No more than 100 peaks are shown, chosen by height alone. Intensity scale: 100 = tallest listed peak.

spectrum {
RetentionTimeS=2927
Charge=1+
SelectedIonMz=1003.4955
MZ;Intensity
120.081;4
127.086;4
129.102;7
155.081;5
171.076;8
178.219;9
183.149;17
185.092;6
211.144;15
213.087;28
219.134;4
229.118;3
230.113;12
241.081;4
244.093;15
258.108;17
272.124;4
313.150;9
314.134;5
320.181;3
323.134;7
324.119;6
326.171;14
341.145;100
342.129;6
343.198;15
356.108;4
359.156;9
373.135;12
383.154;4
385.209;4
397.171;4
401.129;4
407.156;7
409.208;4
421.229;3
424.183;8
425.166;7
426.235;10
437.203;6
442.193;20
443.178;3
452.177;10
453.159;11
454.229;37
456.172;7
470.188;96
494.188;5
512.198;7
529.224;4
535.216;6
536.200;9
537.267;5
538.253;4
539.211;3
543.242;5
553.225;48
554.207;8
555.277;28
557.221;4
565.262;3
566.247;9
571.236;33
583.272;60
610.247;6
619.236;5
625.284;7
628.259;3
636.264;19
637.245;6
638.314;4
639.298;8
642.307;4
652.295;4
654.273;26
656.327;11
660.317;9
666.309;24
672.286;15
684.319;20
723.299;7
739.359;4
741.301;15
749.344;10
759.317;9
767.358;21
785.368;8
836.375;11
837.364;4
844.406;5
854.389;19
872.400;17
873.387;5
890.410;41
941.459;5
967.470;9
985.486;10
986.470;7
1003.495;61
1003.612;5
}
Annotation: y2+ +SL (219.134); y3+ +T (320.181); y4+ +T (421.229); y8+ (890.410); b2+ +IP (211.144); b3+ +D (326.171); b4+ +Q (454.229); b5+ +E (583.272); b6+ +T (684.319); b7+ +T (785.368); b8+ +S (872.400); y6-H2O+ (660.317); y8-NH3+ (873.387); b4-NH3+ (437.203); b5-H2O+ (565.262); b5-NH3+ (566.247); b6-H2O+ (666.309); b7-H2O+ (767.358); b8-H2O+ (854.389); a2+ (183.149); a4+ (426.235); a5+ (555.277); a6+ (656.327); a8+ (844.406); precursor-H2O+ (985.486); precursor-NH3+ (986.470); precursor+ (1003.495); internal PDQ (341.145); internal QET (359.156); internal DQE (373.135); internal PDQE (470.188); internal PDQET (571.236); internal PDQETT (672.286)
Possible sequences:
1. IPDQETTSL - 99%
Backbone bonds with an ion: 8 of 8 | From protein: Histone-lysine N-methyltransferase 2A (KMT2A, Q03164) | Protein positions: 3569-3577 | Order not fixed by the main ion series: none

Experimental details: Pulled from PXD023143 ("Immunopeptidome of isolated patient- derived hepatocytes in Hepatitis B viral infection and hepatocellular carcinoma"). Species: Homo sapiens. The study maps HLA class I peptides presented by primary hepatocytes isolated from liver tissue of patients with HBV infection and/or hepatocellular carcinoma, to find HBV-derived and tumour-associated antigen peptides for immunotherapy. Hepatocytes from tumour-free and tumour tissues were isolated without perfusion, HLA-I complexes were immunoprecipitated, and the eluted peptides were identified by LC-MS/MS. Digestion: none; peptides measured without protease treatment. Mass spectrometer: Orbitrap Fusion Lumos. Fragmentation method: HCD.